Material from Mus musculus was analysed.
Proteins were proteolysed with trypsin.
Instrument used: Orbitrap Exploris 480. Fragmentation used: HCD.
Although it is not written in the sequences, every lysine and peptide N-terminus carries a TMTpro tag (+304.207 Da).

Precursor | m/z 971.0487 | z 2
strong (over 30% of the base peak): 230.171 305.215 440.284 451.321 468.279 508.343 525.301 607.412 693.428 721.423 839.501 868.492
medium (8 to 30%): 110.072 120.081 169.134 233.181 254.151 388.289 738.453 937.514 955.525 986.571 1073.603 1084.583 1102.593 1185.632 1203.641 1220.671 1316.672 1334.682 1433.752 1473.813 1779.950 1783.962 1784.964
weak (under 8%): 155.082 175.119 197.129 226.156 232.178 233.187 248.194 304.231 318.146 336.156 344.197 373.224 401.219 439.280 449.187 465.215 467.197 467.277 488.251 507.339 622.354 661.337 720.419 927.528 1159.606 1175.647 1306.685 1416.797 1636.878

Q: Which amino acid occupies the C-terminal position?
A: Lysine (K)

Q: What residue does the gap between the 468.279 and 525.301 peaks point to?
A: Subtraction gives 57.022, which matches the residue mass of glycine (G) (57.021).

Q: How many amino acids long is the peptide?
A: The peptide is 12 residues long.

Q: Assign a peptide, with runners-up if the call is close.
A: YGPVFSFTMVGK
Assignment confidence: 99%

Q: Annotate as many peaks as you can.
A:
b(1): 468.28
y(2): 508.34
b(4): 721.42
b(2): 525.30
a(1): 440.28
a(4): 693.43
tag ion: 305.22
b(5): 868.49
y(1): 451.32
y(3): 607.41
y(5): 839.50
b(6): 955.53
b(8): 1203.64
y(4): 738.45
y(7): 1073.60
y(8): 1220.67
y(6): 986.57
b(9): 1334.68
b(7): 1102.59
b(8)-18: 1185.63
F immonium: 120.08
b(10): 1433.75
y(11): 1473.81
b(6)-18: 937.51
internal PV-28: 169.13
b(9)-18: 1316.67
b(7)-18: 1084.58
internal GPV: 254.15
y(10): 1416.80
internal SFT-18: 318.15
a(9): 1306.69
a(6): 927.53
internal PV: 197.13
internal GP: 155.08
internal SFT: 336.16
b(3): 622.35
a(8): 1175.65
internal PVF: 344.20
internal GPVF: 401.22
internal SFTM: 467.20

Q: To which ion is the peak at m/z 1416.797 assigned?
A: m/z 1416.797 is y(10): the last 10 residues (PVFSFTMVGK), charge 1+.

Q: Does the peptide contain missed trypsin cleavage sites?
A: None.

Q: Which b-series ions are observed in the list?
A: b1, b2, b3, b4, b5, b6, b7, b8, b9 and b10.

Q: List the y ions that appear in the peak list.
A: y1, y2, y3, y4, y5, y6, y7, y8, y10 and y11.